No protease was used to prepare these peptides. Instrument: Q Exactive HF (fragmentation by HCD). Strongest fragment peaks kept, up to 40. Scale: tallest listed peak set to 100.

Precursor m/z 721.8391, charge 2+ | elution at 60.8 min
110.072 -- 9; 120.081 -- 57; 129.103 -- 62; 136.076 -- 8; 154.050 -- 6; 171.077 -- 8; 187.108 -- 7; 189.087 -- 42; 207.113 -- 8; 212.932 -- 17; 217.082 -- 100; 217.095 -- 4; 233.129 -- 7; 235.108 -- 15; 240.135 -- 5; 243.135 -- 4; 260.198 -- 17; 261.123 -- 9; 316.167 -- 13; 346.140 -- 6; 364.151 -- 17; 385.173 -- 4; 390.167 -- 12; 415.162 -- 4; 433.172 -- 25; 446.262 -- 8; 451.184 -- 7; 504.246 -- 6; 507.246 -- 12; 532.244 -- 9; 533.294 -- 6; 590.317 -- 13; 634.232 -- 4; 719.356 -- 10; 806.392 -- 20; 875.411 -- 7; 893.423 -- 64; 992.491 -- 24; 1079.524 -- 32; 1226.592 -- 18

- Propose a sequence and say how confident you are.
  SEFSVSSEGSGEKL - 99%

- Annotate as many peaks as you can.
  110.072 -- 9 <unknown>; 120.081 -- 57 <F immonium>; 129.103 -- 62 <unknown>; 136.076 -- 8 <unknown>; 154.050 -- 6 <unknown>; 171.077 -- 8 <unknown>; 187.108 -- 7 <internal SV>; 189.087 -- 42 <a2>; 207.113 -- 8 <internal FS-CO>; 212.932 -- 17 <unknown>; 217.082 -- 100 <b2>; 217.095 -- 4 <internal FS-H2O>; 233.129 -- 7 <unknown>; 235.108 -- 15 <internal FS>; 240.135 -- 5 <unknown>; 243.135 -- 4 <unknown>; 260.198 -- 17 <y2>; 261.123 -- 9 <unknown>; 316.167 -- 13 <unknown>; 346.140 -- 6 <b3-H2O>; 364.151 -- 17 <b3>; 385.173 -- 4 <unknown>; 390.167 -- 12 <unknown>; 415.162 -- 4 <unknown>; 433.172 -- 25 <b4-H2O>; 446.262 -- 8 <y4>; 451.184 -- 7 <b4>; 504.246 -- 6 <unknown>; 507.246 -- 12 <unknown>; 532.244 -- 9 <b5-H2O>; 533.294 -- 6 <y5>; 590.317 -- 13 <y6>; 634.232 -- 4 <unknown>; 719.356 -- 10 <y7>; 806.392 -- 20 <y8>; 875.411 -- 7 <y9-H2O>; 893.423 -- 64 <y9>; 992.491 -- 24 <y10>; 1079.524 -- 32 <y11>; 1226.592 -- 18 <y12>

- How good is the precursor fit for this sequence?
  The m/z calculates to 721.8359, so the error is +4.4 ppm.

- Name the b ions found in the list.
  b2, b3 and b4.

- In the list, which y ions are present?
  y2, y4, y5, y6, y7, y8, y9, y10, y11 and y12.